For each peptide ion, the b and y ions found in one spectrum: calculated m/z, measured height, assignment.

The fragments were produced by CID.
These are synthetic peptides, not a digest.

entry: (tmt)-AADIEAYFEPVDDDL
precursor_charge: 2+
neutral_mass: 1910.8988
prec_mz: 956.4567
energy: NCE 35
m/z: 477.183; Int: 3 <y4>
m/z: 600.355; Int: 6 <b4>
m/z: 673.304; Int: 100 <y6>
m/z: 729.398; Int: 9 <b5>
m/z: 800.435; Int: 30 <b6>
m/z: 802.346; Int: 33 <y7>
m/z: 963.498; Int: 18 <b7>
m/z: 1110.567; Int: 42 <b8>
m/z: 1112.478; Int: 21 <y9>
m/z: 1183.515; Int: 6 <y10>
m/z: 1239.609; Int: 88 <b9>
m/z: 1312.558; Int: 3 <y11>
m/z: 1435.731; Int: 6 <b11>
m/z: 1611.706; Int: 3 <y14>

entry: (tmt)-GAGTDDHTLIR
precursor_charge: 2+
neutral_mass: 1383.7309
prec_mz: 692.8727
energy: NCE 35
m/z: 287.192; Int: 2 <b1>
m/z: 288.203; Int: 1 <y2>
m/z: 358.229; Int: 3 <b2>
m/z: 401.287; Int: 1 <y3>
m/z: 415.250; Int: 2 <b3>
m/z: 442.209; Int: 4 <b7^2>
m/z: 485.751; Int: 1 <y8^2>
m/z: 492.733; Int: 11 <b8^2>
m/z: 502.335; Int: 2 <y4>
m/z: 516.298; Int: 2 <b4>
m/z: 549.275; Int: 6 <b9^2>
m/z: 605.817; Int: 5 <b10^2>
m/z: 631.325; Int: 39 <b5>
m/z: 639.394; Int: 100 <y5>
m/z: 746.352; Int: 91 <b6>
m/z: 754.421; Int: 29 <y6>
m/z: 869.448; Int: 2 <y7>
m/z: 883.411; Int: 3 <b7>
m/z: 970.495; Int: 1 <y8>
m/z: 984.458; Int: 1 <b8>
m/z: 1027.517; Int: 4 <y9>
m/z: 1097.542; Int: 3 <b9>
m/z: 1098.554; Int: 4 <y10>
m/z: 1210.627; Int: 8 <b10>

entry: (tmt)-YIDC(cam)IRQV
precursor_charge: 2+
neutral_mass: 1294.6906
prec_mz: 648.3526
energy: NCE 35
m/z: 258.169; Int: 2 <y4^2>
m/z: 338.184; Int: 5 <y5^2>
m/z: 393.234; Int: 14 <b1>
m/z: 402.246; Int: 5 <y3>
m/z: 506.318; Int: 11 <b2>
m/z: 515.330; Int: 5 <y4>
m/z: 525.784; Int: 59 <b6^2>
m/z: 589.813; Int: 20 <b7^2>
m/z: 621.345; Int: 100 <b3>
m/z: 675.361; Int: 86 <y5>
m/z: 781.375; Int: 17 <b4>
m/z: 790.388; Int: 12 <y6>
m/z: 894.459; Int: 17 <b5>
m/z: 903.472; Int: 20 <y7>

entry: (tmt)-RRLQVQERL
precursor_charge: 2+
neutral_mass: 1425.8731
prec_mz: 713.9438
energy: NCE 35
m/z: 288.203; Int: 4 <y2>
m/z: 386.271; Int: 2 <b1>
m/z: 521.312; Int: 1 <y8^2>
m/z: 542.372; Int: 2 <b2>
m/z: 570.346; Int: 7 <b7^2>
m/z: 648.397; Int: 100 <b8^2>
m/z: 885.515; Int: 3 <y7>
m/z: 1010.642; Int: 3 <b6>
m/z: 1041.616; Int: 3 <y8>
m/z: 1139.685; Int: 7 <b7>

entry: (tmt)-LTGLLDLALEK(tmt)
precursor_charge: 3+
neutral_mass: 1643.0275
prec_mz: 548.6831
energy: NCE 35
m/z: 309.705; Int: 8 <y3^2>
m/z: 345.223; Int: 4 <y4^2>
m/z: 376.276; Int: 77 <y1>
m/z: 401.765; Int: 6 <y5^2>
m/z: 459.279; Int: 2 <y6^2>
m/z: 501.323; Int: 4 <b3>
m/z: 505.318; Int: 100 <y2>
m/z: 515.821; Int: 10 <y7^2>
m/z: 614.407; Int: 4 <b4>
m/z: 618.402; Int: 40 <y3>
m/z: 689.440; Int: 10 <y4>
m/z: 727.492; Int: 2 <b5>
m/z: 842.518; Int: 12 <b6>
m/z: 955.603; Int: 6 <b7>
m/z: 1026.640; Int: 17 <b8>

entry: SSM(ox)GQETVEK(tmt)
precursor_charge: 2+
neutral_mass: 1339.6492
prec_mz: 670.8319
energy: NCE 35
m/z: 376.276; Int: 38 <y1>
m/z: 505.318; Int: 100 <y2>
m/z: 507.187; Int: 15 <b5>
m/z: 583.800; Int: 38 <y8^2>
m/z: 604.387; Int: 31 <y3>
m/z: 627.316; Int: 8 <y9^2>
m/z: 636.229; Int: 23 <b6>
m/z: 705.434; Int: 46 <y4>
m/z: 737.277; Int: 8 <b7>
m/z: 834.477; Int: 31 <y5>
m/z: 836.345; Int: 31 <b8>
m/z: 965.388; Int: 15 <b9>
m/z: 1019.557; Int: 15 <y7>